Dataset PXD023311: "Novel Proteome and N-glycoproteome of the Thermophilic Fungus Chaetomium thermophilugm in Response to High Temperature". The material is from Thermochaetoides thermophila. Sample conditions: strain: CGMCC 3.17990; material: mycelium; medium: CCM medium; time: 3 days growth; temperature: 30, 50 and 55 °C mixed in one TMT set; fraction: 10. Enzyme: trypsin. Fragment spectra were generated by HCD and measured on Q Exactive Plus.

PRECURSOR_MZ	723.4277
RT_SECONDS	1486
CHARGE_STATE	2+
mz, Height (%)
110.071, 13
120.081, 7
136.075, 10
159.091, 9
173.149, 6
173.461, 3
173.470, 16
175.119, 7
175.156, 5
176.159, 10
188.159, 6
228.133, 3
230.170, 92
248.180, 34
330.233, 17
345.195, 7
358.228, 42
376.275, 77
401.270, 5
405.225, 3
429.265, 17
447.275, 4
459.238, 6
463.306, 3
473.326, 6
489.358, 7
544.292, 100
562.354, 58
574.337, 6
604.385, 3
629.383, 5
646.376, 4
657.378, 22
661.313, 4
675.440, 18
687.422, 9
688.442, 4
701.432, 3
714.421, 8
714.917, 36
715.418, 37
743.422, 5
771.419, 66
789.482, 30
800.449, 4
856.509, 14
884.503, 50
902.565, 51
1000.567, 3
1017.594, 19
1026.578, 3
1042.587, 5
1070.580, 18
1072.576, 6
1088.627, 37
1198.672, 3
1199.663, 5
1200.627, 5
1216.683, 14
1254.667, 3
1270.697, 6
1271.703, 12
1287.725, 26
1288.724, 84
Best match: [TMT6plex]-QADINIWK[TMT6plex]
Confidence: high, 99%
PTMs: a TMT 6/10/11-plex tag on the N-terminus and a TMT 6/10/11-plex tag on K8; Bonds covered: 7 of 7; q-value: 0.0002; Organism: Chaetomium thermophilum; Stretches of unproven order: none
Fragment ions: 159.091 Imm-W | 228.133 internal IN | 230.170 tag ion | 330.233 a1 | 358.228 b1 | 376.275 y1 | 401.270 a2 | 429.265 b2 | 544.292 b3 | 562.354 y2 | 629.383 a4 | 657.378 b4 | 675.440 y3 | 714.421 prec-H2O^2+ | 714.917 prec-NH3^2+ | 715.418 prec-NH3^2+ 13C | 743.422 a5 | 771.419 b5 | 789.482 y4 | 856.509 a6 | 884.503 b6 | 902.565 y5 | 1000.567 y6-NH3 | 1017.594 y6 | 1042.587 a7 | 1070.580 b7 | 1088.627 y7